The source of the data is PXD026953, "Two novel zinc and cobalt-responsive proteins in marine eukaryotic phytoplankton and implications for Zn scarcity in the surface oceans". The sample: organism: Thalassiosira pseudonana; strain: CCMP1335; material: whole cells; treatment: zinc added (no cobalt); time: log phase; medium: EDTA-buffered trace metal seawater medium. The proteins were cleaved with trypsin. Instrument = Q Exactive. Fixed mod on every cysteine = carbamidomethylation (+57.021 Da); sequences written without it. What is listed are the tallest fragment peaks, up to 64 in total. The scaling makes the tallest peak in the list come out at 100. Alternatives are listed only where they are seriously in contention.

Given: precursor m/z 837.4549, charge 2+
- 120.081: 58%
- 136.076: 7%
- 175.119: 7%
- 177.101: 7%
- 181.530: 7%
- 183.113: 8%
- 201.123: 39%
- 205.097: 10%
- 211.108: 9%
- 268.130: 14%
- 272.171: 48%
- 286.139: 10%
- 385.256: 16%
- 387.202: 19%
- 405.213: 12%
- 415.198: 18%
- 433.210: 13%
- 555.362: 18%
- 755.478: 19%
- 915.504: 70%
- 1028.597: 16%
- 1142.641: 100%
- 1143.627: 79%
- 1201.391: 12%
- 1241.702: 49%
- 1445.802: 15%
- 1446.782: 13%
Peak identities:
* 120.081 = Imm-F
* 175.119 = y_1
* 177.101 = GF-CO internal
* 201.123 = a_2
* 205.097 = GF internal
* 211.108 = b_2-H2O
* 268.130 = b_3-H2O
* 272.171 = y_2
* 286.139 = b_3
* 385.256 = y_3
* 405.213 = a_4
* 415.198 = b_4-H2O
* 433.210 = b_4
* 555.362 = y_5
* 755.478 = y_7
* 915.504 = y_8
* 1028.597 = y_9
* 1142.641 = y_10
* 1241.702 = y_11
* 1445.802 = y_13
Suggested sequence: EVGFVNLCTVGLLPR
P(correct): 90%
Next best: EVGFVNLCTVGLIPR (confidence 5%)
Mass alone cannot separate the I and L versions.
Modifications: only the fixed ones
Calculated monoisotopic mass: 1672.8971 Da
Error: -1.1 ppm
Matched intensity: 79%
Neutral mass: 1672.895 Da